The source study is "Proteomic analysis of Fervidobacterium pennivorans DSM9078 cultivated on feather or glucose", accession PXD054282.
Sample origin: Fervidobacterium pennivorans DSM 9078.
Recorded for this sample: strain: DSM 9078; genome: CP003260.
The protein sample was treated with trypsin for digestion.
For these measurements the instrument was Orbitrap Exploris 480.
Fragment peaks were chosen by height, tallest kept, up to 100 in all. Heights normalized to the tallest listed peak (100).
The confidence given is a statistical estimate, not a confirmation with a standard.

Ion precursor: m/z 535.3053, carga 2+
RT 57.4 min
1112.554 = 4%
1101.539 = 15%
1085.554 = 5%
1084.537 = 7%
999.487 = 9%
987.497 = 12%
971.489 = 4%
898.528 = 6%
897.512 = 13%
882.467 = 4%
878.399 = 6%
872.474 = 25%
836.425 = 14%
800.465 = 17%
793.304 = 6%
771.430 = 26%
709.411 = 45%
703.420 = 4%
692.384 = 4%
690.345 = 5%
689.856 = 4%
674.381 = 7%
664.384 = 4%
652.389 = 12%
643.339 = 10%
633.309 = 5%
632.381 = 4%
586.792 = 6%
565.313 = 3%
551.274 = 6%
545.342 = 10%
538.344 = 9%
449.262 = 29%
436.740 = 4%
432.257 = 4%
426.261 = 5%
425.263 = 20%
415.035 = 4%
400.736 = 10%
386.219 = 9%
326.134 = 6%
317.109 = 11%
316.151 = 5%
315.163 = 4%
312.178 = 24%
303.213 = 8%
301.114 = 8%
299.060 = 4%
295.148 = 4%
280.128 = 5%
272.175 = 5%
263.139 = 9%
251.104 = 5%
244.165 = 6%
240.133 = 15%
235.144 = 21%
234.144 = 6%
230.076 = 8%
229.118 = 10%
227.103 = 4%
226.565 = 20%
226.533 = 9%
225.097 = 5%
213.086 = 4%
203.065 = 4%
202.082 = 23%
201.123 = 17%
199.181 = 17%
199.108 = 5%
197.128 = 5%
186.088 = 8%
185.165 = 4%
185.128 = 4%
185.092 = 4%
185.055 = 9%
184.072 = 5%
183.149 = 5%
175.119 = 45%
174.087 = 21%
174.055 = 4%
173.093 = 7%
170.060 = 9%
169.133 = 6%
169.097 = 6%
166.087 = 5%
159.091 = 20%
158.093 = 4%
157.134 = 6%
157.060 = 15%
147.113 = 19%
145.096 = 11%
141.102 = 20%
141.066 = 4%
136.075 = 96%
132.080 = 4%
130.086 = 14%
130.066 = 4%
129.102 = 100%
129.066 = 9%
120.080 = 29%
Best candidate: ATPPAWLVSK (prob. 80%)
Precursor neutral mass: 1068.596 Da
Labelled peaks: 129.102 = y1-H2O, 449.262 = y8^2, 159.091 = immonium W, 147.113 = y1, 800.465 = y7, 130.086 = y1-NH3, 897.512 = y8, 145.096 = a2, 400.736 = y7^2, 173.093 = b2, 234.144 = y2, 632.381 = y5